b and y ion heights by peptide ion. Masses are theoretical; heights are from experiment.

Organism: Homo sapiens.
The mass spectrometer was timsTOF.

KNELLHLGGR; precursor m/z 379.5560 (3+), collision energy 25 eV
[372.188,100] [b3]
[402.246,81] [y4]
[447.761,69] [y8++]
[539.305,59] [y5]
[652.389,56] [y6]
[765.473,48] [y7]

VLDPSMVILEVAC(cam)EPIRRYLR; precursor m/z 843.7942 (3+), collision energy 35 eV
[288.203,100] [y2]
[328.187,75] [b3]
[894.501,34] [y14++]
[1040.058,40] [b18++]
[1101.598,37] [y18++]
[1102.648,51] [y8]
[1215.653,54] [y20++]

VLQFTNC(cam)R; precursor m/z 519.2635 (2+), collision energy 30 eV
[213.160,76] [b2]
[341.218,35] [b3]
[449.193,32] [y3]
[550.240,100] [y4]
[697.309,49] [y5]
[703.377,15] [b6]
[825.367,92] [y6]
[863.408,39] [b7]
[938.451,47] [y7]

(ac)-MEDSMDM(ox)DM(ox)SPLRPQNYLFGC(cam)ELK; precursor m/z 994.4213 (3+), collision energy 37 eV
[303.101,39] [b2]
[418.128,36] [b3]
[505.160,35] [b4]
[606.292,22] [y5]
[636.200,49] [b5]
[684.834,75] [y11++]
[751.227,46] [b6]
[753.360,39] [y6]
[762.885,59] [y12++]
[807.301,58] [b13++]
[866.444,38] [y7]
[867.953,48] [y14++]
[898.263,49] [b7]
[911.469,61] [y15++]
[976.878,49] [b16++]
[984.987,66] [y16++]
[1013.290,22] [b8]
[1029.507,26] [y8]
[1042.501,100] [y17++]
[1058.410,48] [b17++]
[1114.952,34] [b18++]
[1116.018,37] [y18++]
[1143.550,16] [y9]
[1160.325,22] [b9]
[1173.532,37] [y19++]
[1239.052,71] [y20++]
[1247.357,51] [b10]
[1282.568,49] [y21++]
[1340.082,47] [y22++]
[1368.662,15] [y11]
[1404.603,26] [y23++]

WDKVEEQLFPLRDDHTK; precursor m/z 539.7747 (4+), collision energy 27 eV
[385.219,48] [y3]
[491.259,46] [y8++]
[500.246,38] [y4]
[529.277,38] [b4]
[564.793,74] [y9++]
[621.336,88] [y10++]
[658.320,22] [b5]
[685.365,100] [y11++]
[749.886,27] [y12++]
[814.407,35] [y13++]
[863.942,53] [y14++]
[884.458,37] [y7]
[915.421,14] [b7]
[981.511,16] [y8]
[1028.505,18] [b8]
[1175.573,40] [b9]

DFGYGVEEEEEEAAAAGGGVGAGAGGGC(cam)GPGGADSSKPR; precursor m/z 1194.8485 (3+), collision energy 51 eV
[272.172,50] [y2]
[320.124,100] [b3]
[437.723,94] [y9++]
[483.187,69] [b4]
[540.209,45] [b5]
[623.286,43] [y13++]
[639.277,67] [b6]
[651.796,79] [y14++]
[680.307,72] [y15++]
[715.826,78] [y16++]
[768.320,22] [b7]
[817.416,51] [y8]
[1014.469,93] [y25++]
[1026.405,43] [b9]
[1085.506,64] [y27++]
[1472.634,82] [y33++]
[1484.570,16] [b13]
[1522.168,55] [y34++]
[1550.679,74] [y35++]
[1632.211,59] [y36++]